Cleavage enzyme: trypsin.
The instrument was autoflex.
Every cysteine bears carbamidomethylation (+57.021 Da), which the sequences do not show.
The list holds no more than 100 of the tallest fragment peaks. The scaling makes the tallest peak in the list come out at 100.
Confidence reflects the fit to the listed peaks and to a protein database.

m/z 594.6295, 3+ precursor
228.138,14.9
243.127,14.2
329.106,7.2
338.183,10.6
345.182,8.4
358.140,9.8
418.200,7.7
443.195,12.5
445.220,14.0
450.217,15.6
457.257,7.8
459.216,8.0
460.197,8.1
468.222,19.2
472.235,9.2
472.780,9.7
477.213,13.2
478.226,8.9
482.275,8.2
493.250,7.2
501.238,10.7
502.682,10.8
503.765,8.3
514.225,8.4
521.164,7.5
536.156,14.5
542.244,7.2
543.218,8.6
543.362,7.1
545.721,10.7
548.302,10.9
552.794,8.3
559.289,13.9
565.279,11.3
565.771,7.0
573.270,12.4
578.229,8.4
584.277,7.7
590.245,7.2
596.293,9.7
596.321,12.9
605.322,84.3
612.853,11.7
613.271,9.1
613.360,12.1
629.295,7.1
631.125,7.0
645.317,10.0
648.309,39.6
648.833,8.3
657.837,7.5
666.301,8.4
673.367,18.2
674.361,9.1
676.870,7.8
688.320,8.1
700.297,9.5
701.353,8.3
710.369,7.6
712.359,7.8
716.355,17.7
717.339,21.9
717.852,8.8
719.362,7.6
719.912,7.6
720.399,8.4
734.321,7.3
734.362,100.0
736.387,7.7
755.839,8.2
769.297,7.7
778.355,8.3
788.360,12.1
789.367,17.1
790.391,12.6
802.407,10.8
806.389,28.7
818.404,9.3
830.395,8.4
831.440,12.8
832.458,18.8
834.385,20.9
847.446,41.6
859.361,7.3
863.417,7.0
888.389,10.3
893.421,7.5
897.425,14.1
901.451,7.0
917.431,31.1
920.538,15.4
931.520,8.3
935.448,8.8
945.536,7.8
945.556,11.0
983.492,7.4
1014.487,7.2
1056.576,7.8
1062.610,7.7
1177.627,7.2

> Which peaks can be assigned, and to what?
338.18 -> b3 | 459.22 -> b7-H2O(2+) | 468.22 -> b7(2+) | 501.24 -> b4 | 548.30 -> y5 | 559.29 -> y10-NH3(2+) | 605.32 -> y6 | 648.31 -> b5 | 716.36 -> y7-H2O | 717.34 -> y7-NH3 | 734.36 -> y7 | 806.39 -> a6 | 818.40 -> b14(2+) | 834.39 -> b6 | 847.45 -> y8 | 917.43 -> b7-H2O | 935.45 -> b7

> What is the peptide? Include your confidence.
SHLYFWTLEGSSLNK
Reliability: very high

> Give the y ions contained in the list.
y5, y6, y7 and y8.

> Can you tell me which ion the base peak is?
Identity of m/z 734.362: y7 - the last 7 residues (EGSSLNK), charge 1+.

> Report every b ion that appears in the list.
b3, b4, b5, b6, b7 and b14.

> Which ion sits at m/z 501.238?
Ion b4 is the peak at m/z 501.238: the first 4 residues (SHLY), charge 1+.